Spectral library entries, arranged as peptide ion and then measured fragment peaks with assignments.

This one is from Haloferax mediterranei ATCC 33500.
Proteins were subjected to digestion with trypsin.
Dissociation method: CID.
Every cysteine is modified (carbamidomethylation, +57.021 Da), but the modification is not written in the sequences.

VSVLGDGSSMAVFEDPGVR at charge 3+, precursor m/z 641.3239
55.053 20
70.065 9 imm(P)
71.200 9
72.080 100 imm(V)
86.096 16 imm(L/I)
104.052 52 imm(M)
117.960 14
120.079 46 imm(F)
134.043 11
160.093 10
172.114 11
175.120 10 y1
185.165 10
187.106 24 b2
202.104 9
214.631 13 y4^2
219.147 12
245.162 10
249.122 7 int. FE-CO
258.155 10
268.163 34 b3-H2O
272.122 8
277.117 19 int. FE
283.260 12
286.175 9 b3
290.119 8 int. SMA
377.148 7 int. SSMA
392.686 13
410.205 14 y7^2
411.226 11
428.260 76 y4
457.169 8
463.219 12
502.737 14
535.169 8
537.308 8
543.287 14 y5
544.292 18
552.270 11 y10-NH3^2
565.125 10
581.764 13
588.289 7
614.539 14
619.262 7
620.886 11
624.067 12
631.881 9
654.311 9 y6-H2O
659.313 12
671.624 10
672.334 23 y6
683.292 8
721.205 9
724.038 9
738.348 8
762.841 8
800.331 10
818.371 15
819.399 36 y7
918.462 9 y8
986.451 19 b11-H2O
989.516 8 y9
1004.465 7 b11
1210.499 7
Posterior probability: 90%

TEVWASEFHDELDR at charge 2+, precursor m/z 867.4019
74.061 31 a1
137.078 15
159.091 50 imm(W)
175.118 58 y1
201.119 15
203.100 37 a2
204.100 26
204.129 42
216.091 23
229.084 15
231.097 78 b2
258.157 19
289.165 20
290.142 30 y2
315.171 28
330.164 41 b3
333.210 25
345.132 14
404.224 15
410.202 22
445.225 28
486.238 14
516.242 14 b4
517.266 13
527.202 20
532.261 18
558.258 100
559.292 13
587.284 34 b5
596.227 14
609.768 24 y10^2
619.835 17
628.293 16
648.236 16
656.308 17 b6-H2O
657.335 22
658.243 24
694.001 29
702.814 59 y11^2
703.307 51
742.802 14
752.348 35 y12^2
752.839 23
755.865 30
777.776 27
784.355 80 y6
789.717 12
819.412 22
821.835 27
858.387 22 p-H2O^2
858.892 39 p-NH3^2
870.817 13
883.414 39
891.332 18
904.316 12
1060.446 22
1062.199 17
1077.450 15
1078.351 20
1147.502 28 y9
1159.420 27
1218.524 49 y10
1404.622 31 y11
1545.758 16
Posterior probability: 90%

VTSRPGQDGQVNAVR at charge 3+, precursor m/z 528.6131
55.053 5
72.080 100 imm(V)
73.083 4 imm(V) 13C
84.043 4 imm(Q-NH3)
87.056 3 imm(N)
101.071 8 imm(Q)
128.107 9
140.067 21
155.118 3
169.060 3
171.083 2
173.127 14 a2
175.120 5 y1
186.087 4 int. GQ
201.123 19 b2
244.140 5 int. SR
265.129 3
270.140 3 b3-H2O
279.674 4 y5^2
283.102 3
324.893 4
335.186 2 y6-NH3^2
345.184 6
363.699 5 b7^2
442.236 4 y4-NH3
444.162 5
445.268 5
454.090 2
458.237 7
459.264 19 y4
460.168 5
460.701 3
463.483 3
470.230 3
483.714 3
498.178 3
499.756 6
504.744 2 b10-H2O^2
505.631 6
513.754 8 b10^2
514.244 2
514.751 2
517.218 7
522.938 23 p-NH3^3
558.331 20 y5
563.288 8 b11^2
570.786 5 y11^2
571.301 3
641.315 3
683.838 3 y13-NH3^2
686.399 5 y6
692.359 78 y13^2
715.351 3
725.361 3
725.850 3
726.388 4 b7
734.374 5 y14-NH3^2
734.877 5 y14-NH3^2 13C
742.880 56 y14^2
744.878 3
748.371 4
858.433 5 y8
899.431 3
1026.490 6 b10
Posterior probability: 99%

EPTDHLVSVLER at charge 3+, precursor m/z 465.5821
55.053 11
60.044 15 imm(S)
70.064 17 imm(P)
72.079 100 imm(V)
74.058 15
84.079 16
86.096 62 imm(L/I)
87.098 18
88.038 8
102.055 8 a1
110.069 15 imm(H)
120.079 14
159.111 14
175.119 21 y1
181.097 11
187.107 13 int. VS
199.103 6
209.090 20 b2-H2O
213.160 6 int. LV
217.081 8 int. TD
227.104 7 b2
232.136 7
253.093 9 int. DH
269.655 10
282.107 6
302.172 9 y5^2
304.165 24 y2
310.140 7 b3-H2O
316.146 7
324.163 6
365.955 8
373.693 19
397.167 7
401.017 6
407.272 10
417.246 57 y3
422.702 13
428.197 7
431.210 8 b8-H2O^2
441.099 11
454.242 6
463.252 11
467.219 9
479.215 8
516.312 23 y4
517.705 6
523.938 7
527.197 6
534.299 10 y9^2
562.224 23 b5-H2O
563.248 7
564.292 12
585.315 9
591.759 6
596.289 6
603.344 55 y5
615.392 8
647.319 7
675.305 18 b6-H2O
702.414 7 y6
774.380 11 b7-H2O
843.389 16
844.406 7
861.420 7 b8-H2O
Posterior probability: 99%